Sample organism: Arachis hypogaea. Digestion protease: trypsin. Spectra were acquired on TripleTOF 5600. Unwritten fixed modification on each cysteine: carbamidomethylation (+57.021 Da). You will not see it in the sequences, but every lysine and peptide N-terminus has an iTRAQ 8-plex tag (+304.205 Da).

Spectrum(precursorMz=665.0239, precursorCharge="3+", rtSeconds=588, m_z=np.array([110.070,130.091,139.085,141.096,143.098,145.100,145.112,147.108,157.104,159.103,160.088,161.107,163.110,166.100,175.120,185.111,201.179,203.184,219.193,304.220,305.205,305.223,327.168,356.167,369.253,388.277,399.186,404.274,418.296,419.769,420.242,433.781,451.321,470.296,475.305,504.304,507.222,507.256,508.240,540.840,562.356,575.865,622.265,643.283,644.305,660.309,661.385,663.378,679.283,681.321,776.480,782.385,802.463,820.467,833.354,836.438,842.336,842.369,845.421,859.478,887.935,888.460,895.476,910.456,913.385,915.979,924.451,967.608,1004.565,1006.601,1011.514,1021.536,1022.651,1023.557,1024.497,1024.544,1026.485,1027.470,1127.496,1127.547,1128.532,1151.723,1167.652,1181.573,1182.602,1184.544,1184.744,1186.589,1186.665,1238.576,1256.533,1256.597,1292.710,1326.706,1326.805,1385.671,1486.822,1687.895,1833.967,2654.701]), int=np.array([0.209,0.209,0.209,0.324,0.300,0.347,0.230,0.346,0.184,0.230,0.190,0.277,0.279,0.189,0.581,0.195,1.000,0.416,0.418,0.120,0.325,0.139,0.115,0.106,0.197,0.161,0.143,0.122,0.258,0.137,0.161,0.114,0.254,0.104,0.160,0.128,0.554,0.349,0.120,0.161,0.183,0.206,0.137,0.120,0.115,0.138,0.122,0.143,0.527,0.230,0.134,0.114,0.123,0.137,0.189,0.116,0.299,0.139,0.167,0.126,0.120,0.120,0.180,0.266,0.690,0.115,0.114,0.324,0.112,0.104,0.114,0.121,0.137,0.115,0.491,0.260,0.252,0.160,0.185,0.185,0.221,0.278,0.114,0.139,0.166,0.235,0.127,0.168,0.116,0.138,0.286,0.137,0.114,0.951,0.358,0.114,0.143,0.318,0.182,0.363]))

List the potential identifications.
KETLAYGDSNMR
Confidence: near certain

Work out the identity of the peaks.
913.385 is y8, 175.120 is y1, 679.283 is y6, 967.608 is b3, 1687.895 is b10, 842.336 is y7, 1256.533 is y11, 1151.723 is b5, 1026.485 is y9, 1127.496 is y10, 540.840 is b4++, 475.305 is b3-H2O++, 1486.822 is b8, 622.265 is y5, 433.781 is b2++

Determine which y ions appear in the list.
y1, y5, y6, y7, y8, y9, y10 and y11.